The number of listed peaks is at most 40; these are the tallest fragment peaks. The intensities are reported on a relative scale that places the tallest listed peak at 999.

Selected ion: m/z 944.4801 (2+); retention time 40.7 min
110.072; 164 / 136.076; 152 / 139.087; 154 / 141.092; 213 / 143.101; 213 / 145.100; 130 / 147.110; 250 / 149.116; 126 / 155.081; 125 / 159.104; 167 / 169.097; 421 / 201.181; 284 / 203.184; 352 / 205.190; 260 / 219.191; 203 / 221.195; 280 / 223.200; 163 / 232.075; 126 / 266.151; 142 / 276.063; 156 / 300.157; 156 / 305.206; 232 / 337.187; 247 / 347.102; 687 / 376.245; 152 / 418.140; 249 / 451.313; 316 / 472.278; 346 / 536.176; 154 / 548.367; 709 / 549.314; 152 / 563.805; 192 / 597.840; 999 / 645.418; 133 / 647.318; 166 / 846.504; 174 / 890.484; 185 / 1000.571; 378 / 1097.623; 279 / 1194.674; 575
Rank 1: AC[Carbamidomethyl]DALYPPGPPSNPK[iTRAQ8plex]
Match confidence: 0.99
Mods: carbamidomethylation on C2 and an iTRAQ 8-plex tag on K15
Chemical formula: C77[13C]7H130N21[15N]O25S
Precursor mass error: -2.5 ppm
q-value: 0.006
Measured neutral mass: 1886.946 Da
Order not fixed by the main ion series: A1-C2, L5-Y6, G9-P10, P11-N13
Peak identities: immonium Y at 136.076, int PG at 155.081, b2 at 232.075, int C[Carbamidomethyl]D at 276.063, int DAL at 300.157, b3 at 347.102, b4 at 418.140, y1 at 451.313, y2 at 548.367, y8^2 at 549.314, y9^2 at 597.840, y5 at 846.504, y7 at 1000.571, y8 at 1097.623, y9 at 1194.674

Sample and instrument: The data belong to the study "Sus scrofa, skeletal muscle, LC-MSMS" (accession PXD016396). In terms of species, the sample is from Sus scrofa domesticus. Sample conditions: run type: fraction series; strain: Duroc x Landrace x Large White crossbred; material: longissimus dorsi skeletal muscle; multiplexed diets: control (1.31% lysine), lysine deficiency (0.83% lysine), lysine rescue, pooled reference; fraction: 12. The peptides result from digestion with trypsin. Spectra were recorded on Orbitrap Fusion using HCD fragmentation.